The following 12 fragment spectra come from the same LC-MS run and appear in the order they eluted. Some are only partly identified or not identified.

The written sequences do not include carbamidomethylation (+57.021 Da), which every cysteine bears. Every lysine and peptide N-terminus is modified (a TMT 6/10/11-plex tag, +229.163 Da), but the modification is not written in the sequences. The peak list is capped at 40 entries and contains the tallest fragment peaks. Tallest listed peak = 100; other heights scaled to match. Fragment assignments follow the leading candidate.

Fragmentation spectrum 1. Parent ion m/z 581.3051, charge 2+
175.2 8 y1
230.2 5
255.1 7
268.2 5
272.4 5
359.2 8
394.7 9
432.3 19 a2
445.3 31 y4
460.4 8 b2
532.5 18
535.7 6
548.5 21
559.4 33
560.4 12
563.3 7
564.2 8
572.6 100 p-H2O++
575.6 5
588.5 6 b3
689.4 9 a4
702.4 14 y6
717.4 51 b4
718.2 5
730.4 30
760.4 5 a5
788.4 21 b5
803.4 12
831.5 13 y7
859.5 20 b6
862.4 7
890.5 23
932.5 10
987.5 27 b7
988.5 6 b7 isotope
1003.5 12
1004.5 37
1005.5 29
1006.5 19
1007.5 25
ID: TEQEAAQR 0.99
Molecular formula: C44[13C]4H81N14[15N]O18; Error: -2.8 ppm; Backbone bonds with an ion: 7 of 7; Protein's organism: Homo sapiens

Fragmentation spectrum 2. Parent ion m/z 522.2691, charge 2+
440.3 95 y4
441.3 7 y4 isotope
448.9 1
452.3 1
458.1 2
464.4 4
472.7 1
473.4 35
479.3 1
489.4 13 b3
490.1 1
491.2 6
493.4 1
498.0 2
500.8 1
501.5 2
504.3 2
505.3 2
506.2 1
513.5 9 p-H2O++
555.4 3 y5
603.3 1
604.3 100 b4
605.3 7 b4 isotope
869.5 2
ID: SGDDPPAR 0.90
Molecular formula: C40[13C]4H71N12[15N]O16; Error: -0.9 ppm; Backbone bonds with an ion: 2 of 7; Protein's organism: Homo sapiens

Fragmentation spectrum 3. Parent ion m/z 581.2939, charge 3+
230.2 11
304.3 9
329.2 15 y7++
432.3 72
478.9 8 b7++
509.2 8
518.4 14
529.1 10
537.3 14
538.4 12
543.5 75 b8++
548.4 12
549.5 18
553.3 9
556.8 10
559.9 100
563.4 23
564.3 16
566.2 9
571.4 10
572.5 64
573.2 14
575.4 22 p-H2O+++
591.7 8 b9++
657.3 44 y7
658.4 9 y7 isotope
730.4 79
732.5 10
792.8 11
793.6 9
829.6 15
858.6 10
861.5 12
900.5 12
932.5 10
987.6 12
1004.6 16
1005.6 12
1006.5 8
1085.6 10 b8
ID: EREPASGEPPSGSGR 0.90
Molecular formula: C68[13C]4H117N22[15N]O27; Error: +0.3 ppm; Backbone bonds with an ion: 3 of 14; Protein's organism: Homo sapiens

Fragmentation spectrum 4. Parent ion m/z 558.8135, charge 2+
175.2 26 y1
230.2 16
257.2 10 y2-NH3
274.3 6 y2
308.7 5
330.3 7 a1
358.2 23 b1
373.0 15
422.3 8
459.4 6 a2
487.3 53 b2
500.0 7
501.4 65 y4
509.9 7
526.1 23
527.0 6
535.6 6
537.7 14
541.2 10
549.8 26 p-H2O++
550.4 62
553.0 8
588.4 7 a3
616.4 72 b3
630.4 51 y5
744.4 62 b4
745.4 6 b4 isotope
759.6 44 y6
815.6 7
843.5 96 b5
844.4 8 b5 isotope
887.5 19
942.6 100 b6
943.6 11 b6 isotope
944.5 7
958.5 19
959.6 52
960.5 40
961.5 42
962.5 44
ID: QEEQVVR 0.99
Molecular formula: C44[13C]4H82N13[15N]O16; Error: -1.2 ppm; Backbone bonds with an ion: 6 of 6; Protein's organism: Homo sapiens

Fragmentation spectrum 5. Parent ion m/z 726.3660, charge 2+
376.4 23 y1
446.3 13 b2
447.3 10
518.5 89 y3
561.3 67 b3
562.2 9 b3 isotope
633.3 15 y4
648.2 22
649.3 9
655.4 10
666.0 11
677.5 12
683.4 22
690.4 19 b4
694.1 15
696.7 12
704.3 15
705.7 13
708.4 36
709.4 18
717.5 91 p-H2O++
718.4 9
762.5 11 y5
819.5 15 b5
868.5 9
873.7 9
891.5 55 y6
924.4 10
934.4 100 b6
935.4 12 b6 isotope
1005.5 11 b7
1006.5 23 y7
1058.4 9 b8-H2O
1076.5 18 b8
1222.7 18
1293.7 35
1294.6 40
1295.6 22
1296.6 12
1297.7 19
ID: SEDEEDAAK 0.99
Molecular formula: C54[13C]8H100N12[15N]2O25; Error: -1.3 ppm; Backbone bonds with an ion: 7 of 8; Protein's organism: Homo sapiens

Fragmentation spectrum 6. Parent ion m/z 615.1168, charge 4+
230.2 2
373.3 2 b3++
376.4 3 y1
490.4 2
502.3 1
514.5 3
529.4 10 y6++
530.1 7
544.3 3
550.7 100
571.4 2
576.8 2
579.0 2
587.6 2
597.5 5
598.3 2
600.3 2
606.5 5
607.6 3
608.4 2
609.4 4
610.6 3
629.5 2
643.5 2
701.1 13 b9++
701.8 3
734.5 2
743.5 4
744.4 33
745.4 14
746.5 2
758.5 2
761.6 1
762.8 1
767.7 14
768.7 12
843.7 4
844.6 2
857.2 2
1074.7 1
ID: SAKPGQEEDGPLKGK 0.90
Molecular formula: C97[13C]16H189N23[15N]4O32; Error: -1.2 ppm; Backbone bonds with an ion: 3 of 14; Protein's organism: Homo sapiens

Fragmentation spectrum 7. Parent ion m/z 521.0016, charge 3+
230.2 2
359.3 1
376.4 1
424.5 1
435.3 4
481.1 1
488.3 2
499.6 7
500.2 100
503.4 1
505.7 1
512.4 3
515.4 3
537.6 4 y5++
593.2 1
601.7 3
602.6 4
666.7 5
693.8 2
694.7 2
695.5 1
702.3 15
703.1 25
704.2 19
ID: EELINKK 0.80; EEILNKK 0.05; another sequence or form 0.15
The I/L forms fit the peaks equally well.

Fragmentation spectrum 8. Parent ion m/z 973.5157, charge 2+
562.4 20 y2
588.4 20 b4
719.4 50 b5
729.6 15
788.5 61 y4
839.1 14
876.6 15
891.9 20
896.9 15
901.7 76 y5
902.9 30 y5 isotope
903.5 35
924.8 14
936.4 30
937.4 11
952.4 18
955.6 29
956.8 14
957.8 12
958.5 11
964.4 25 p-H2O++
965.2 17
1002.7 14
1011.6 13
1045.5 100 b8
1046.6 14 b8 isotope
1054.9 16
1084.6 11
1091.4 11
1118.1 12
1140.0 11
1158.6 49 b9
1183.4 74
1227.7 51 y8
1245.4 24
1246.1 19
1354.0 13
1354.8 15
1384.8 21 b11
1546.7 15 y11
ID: GIGMMPNDIPEWK 0.99
Molecular formula: C82[13C]8H142N18[15N]2O23S2; Error: -2.0 ppm; Backbone bonds with an ion: 6 of 12; Protein's organism: Homo sapiens

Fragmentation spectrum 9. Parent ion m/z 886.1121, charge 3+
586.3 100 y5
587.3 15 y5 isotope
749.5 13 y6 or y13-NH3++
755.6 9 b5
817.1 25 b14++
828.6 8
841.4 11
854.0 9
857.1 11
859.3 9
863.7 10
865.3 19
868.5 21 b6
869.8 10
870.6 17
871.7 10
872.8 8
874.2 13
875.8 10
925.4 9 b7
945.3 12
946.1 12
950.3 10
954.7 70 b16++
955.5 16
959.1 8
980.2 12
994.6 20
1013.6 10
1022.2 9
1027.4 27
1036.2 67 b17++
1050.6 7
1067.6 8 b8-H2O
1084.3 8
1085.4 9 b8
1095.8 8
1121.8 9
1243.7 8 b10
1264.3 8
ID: VALLELGCGTGANFQFYPPGCR 0.90
Molecular formula: C116[13C]4H183N30[15N]O33S2; Error: +0.2 ppm; Backbone bonds with an ion: 8 of 21; Protein's organism: Homo sapiens

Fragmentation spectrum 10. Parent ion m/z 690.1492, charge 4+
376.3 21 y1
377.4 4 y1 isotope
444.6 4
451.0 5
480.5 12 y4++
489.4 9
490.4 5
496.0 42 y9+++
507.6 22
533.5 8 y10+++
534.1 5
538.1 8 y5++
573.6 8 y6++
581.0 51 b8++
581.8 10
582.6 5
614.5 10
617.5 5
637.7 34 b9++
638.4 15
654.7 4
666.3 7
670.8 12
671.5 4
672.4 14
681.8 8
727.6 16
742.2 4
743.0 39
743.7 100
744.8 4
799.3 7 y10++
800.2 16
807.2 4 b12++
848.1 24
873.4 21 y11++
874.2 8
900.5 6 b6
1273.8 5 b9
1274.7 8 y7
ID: AEGLWNLFLPLEADPEKK 0.99
Molecular formula: C121[13C]12H208N25[15N]3O34; Error: -1.6 ppm; Backbone bonds with an ion: 9 of 17; Protein's organism: Homo sapiens

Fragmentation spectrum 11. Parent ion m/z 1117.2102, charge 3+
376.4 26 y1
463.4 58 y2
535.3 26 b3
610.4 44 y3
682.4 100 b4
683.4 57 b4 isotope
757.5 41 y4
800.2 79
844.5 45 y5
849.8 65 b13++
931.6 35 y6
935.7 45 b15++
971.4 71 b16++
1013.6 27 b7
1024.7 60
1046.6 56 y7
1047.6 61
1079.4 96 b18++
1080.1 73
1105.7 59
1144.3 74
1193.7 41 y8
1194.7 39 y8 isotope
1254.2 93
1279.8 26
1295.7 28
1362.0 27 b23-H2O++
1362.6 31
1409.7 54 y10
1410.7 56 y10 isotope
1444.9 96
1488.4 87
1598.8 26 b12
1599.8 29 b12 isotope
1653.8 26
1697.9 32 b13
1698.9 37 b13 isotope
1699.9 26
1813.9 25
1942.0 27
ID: SFAFPSFLEEDVVDGADTFDSSFFSK 0.99
Molecular formula: C150[13C]8H223N29[15N]2O49; Error: -1.0 ppm; Backbone bonds with an ion: 15 of 25; Protein's organism: Homo sapiens

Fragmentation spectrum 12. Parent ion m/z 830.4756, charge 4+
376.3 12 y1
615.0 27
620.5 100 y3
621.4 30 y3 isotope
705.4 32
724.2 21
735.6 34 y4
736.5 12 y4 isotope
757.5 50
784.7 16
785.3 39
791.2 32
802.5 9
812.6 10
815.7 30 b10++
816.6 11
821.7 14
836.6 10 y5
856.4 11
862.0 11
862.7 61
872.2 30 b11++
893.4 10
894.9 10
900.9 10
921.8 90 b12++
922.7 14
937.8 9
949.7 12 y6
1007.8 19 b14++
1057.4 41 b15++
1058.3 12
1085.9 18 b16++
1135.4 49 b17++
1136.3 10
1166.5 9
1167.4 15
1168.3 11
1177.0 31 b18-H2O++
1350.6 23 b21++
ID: CIIVEEGKEILVGDVGVTITDPFK 0.99
Molecular formula: C142[13C]12H255N30[15N]3O44S; Error: -1.0 ppm; Backbone bonds with an ion: 12 of 23; Protein's organism: Homo sapiens

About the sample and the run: The biological source of the sample is Homo sapiens. Enzyme used for proteolysis: trypsin. The mass spectrometer used was Orbitrap Fusion Lumos, with CID as the fragmentation method. The fragment scans are low resolution (about ±0.5 m/z).